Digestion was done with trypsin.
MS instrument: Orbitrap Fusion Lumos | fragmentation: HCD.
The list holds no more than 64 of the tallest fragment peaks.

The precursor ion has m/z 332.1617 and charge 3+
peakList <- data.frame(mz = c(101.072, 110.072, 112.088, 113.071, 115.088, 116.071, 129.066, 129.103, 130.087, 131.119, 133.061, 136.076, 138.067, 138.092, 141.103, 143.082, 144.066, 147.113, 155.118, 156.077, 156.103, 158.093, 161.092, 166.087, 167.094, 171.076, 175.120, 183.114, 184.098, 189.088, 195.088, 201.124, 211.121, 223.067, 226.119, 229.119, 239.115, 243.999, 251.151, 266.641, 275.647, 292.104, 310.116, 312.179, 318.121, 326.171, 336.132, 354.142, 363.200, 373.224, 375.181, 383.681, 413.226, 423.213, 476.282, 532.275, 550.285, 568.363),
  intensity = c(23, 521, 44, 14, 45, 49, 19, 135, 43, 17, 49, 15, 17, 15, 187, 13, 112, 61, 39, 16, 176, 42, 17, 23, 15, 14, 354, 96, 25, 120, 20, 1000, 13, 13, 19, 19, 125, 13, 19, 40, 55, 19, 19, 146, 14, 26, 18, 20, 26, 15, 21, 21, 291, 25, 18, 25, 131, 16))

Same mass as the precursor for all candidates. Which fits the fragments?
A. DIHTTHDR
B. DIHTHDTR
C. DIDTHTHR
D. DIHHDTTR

Choose C, DIDTHTHR.

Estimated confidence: 99%
Peak identities: 110.072 is immonium H; 112.088 is immonium R-NH3; 158.093 is y1-NH3; 175.120 is y1; 201.124 is a2; 211.121 is int TH-CO; 229.119 is b2; 239.115 is int TH; 266.641 is y4-H2O++; 275.647 is y4++; 312.179 is y2; 326.171 is y5++; 336.132 is int DTH-H2O; 354.142 is int DTH; 383.681 is y6++; 413.226 is y3; 532.275 is y4-H2O; 550.285 is y4